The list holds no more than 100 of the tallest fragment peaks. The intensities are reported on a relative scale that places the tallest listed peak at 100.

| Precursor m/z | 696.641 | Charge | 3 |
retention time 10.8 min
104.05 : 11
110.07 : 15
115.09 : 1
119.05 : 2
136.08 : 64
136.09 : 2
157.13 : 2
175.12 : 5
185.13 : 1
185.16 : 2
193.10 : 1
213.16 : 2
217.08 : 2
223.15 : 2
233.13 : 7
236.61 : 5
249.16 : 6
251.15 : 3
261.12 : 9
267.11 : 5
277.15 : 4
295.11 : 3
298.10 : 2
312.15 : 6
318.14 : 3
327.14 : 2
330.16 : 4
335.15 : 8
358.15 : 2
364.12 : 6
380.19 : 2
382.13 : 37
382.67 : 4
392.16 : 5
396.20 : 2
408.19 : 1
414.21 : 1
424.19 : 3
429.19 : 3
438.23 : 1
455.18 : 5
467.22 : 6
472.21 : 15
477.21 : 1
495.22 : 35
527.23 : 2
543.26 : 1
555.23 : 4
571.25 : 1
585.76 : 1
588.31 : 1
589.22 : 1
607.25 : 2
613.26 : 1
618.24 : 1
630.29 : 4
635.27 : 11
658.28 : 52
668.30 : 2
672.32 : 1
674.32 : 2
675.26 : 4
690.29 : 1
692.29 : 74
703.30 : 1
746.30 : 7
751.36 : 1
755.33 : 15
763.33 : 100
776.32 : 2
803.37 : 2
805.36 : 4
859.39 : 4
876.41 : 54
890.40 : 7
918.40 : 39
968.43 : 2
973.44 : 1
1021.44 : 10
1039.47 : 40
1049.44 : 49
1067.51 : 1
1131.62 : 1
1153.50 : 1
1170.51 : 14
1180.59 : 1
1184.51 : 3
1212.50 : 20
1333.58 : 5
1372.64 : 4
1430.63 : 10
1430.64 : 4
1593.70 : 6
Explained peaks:
175.12 → y1 +R
335.15 → y2 +C[+57.0215]
472.21 → y3 +H
236.61 → y3^2+
635.27 → y4 +Y
318.14 → y4^2+
692.29 → y5 +G
763.33 → y6 +A
876.41 → y7 +L
1039.47 → y8 +Y
1170.51 → y9 +M
585.76 → y9^2+
1333.58 → y10 +Y
1430.63 → y11 +P
1593.70 → y12 +Y
495.22 → b4
658.28 → b5 +Y
755.33 → b6 +P
918.40 → b7 +Y
1049.44 → b8 +M
1212.50 → b9 +Y
455.18 → y3-17
618.24 → y4-17
746.30 → y6-17
859.39 → y7-17
1153.50 → y9-17
364.12 → b3-18
477.21 → b4-18
217.08 → a2
467.22 → a4
630.29 → a5
890.40 → a7
1021.44 → a8
1184.51 → a9
157.13 → internal-LA-28
185.13 → internal-LA
223.15 → internal-HI-28
233.13 → internal-YP-28
249.16 → internal-IY-28
251.15 → internal-HI
261.12 → internal-YP
267.11 → internal-YM-28
277.15 → internal-IY
295.11 → internal-YM
298.10 → internal-HC[+57.0215]
358.15 → internal-GYH
380.19 → internal-EHI
392.16 → internal-PYM
408.19 → internal-MYL
414.21 → internal-HIY
424.19 → internal-YPY
429.19 → internal-AGYH
543.26 → internal-EHIY
555.23 → internal-YPYM
104.05 → immonium M
110.07 → immonium H
136.08 → immonium Y
Best hit: DEHIYPYMYLAGYHC[+57.0215]R 99%
Calculated mass: 2086.9030 Da | Observed mass: 2086.901 Da | Order not fixed by the main ion series: D1-I4

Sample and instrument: The sample: material: cells. Digestion was done with trypsin. Acquired on Orbitrap Fusion Lumos.